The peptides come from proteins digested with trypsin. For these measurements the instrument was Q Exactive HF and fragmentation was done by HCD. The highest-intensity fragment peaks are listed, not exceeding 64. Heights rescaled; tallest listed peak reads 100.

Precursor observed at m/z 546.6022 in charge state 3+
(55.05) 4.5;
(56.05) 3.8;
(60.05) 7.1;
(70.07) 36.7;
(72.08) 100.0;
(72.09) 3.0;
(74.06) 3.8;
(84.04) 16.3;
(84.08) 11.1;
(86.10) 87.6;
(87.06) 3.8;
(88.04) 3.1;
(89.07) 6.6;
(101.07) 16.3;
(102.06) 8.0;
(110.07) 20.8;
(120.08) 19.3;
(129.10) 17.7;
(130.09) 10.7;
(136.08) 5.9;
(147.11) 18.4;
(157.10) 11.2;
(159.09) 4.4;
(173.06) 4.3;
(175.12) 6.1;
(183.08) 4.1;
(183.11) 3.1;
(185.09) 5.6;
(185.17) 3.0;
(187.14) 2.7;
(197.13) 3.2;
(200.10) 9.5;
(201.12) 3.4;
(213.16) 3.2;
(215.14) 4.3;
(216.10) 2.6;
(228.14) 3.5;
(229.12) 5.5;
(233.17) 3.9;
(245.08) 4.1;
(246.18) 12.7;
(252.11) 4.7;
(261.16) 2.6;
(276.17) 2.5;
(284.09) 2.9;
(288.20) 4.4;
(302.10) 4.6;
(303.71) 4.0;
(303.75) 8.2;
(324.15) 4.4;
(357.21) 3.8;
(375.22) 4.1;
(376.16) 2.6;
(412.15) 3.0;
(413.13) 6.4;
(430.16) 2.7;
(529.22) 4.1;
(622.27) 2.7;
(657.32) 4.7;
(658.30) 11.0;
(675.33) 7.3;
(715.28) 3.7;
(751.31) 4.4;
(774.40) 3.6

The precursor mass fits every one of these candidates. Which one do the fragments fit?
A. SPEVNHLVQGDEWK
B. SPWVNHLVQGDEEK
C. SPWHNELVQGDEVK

Best fit: C

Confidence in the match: confident
Annotation:
a1+ 60.05
Imm-P 70.07
Imm-V 72.08
y1++ 74.06
Imm-E-H2O 84.04
Imm-K-NH3 84.08
Imm-L/I 86.10
Imm-N 87.06
Imm-D 88.04
Imm-Q 101.07
Imm-E 102.06
Imm-H 110.07
y1-H2O+ 129.10
y1-NH3+ 130.09
y1+ 147.11
a2+ 157.10
Imm-W 159.09
int. GD 173.06
b2+ 185.09
int. LV-CO 185.17
int. EV-CO 201.12
int. LV 213.16
int. VQ 228.14
int. EV 229.12
int. DE 245.08
y2+ 246.18
int. HN 252.11
int. GDE-H2O 284.09
int. GDE 302.10
int. WH 324.15
y3-H2O+ 357.21
y3+ 375.22
b6++ 376.16
int. QGDE 430.16
b5+ 622.27
y6-H2O+ 657.32
y6-NH3+ 658.30
y6+ 675.33
b6+ 751.31
y7+ 774.40